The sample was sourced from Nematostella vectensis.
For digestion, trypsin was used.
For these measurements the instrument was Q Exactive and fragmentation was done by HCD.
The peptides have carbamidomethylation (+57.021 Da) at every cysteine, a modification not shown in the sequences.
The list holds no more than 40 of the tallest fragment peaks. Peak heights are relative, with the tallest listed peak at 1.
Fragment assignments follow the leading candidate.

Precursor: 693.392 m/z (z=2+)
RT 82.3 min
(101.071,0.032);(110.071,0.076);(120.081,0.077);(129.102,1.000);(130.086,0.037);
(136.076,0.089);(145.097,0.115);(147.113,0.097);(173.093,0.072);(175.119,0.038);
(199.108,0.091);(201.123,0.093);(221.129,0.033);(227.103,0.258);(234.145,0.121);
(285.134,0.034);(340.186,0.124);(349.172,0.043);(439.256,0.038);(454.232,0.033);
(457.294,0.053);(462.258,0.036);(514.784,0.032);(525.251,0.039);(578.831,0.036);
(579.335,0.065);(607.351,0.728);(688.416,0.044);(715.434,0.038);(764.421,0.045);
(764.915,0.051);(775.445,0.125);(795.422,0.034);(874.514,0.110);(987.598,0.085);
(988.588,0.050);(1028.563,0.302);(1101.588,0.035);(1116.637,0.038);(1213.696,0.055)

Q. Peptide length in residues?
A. Length: 12 residues.

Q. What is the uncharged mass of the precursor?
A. 1384.769 Da. Working: subtract the proton mass 1.00728 from the m/z, then multiply by 2.

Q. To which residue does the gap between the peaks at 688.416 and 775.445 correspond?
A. The gap is 87.029, which matches serine (S), residue mass 87.032.

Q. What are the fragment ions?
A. 147.11: y1 +K, 688.42: y5, 775.45: y6 +S, 874.51: y7 +V, 987.60: y8 +I, 1116.64: y9 +E, 1213.70: y10 +P, 607.35: y10(2+), 173.09: b2 +TA, 129.10: y1-18, 130.09: y1-17, 145.10: a2, 340.19: int PEI, 439.26: int PEIV

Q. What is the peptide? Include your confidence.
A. TAPEIVSWLNKK
Est. probability: 99%

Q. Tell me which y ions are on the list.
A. y1, y5, y6, y7, y8, y9 and y10.

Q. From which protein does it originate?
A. Protein disulfide-isomerase (NEMVEDRAFT_v1g118540, A7SHH5), residues 118 to 129.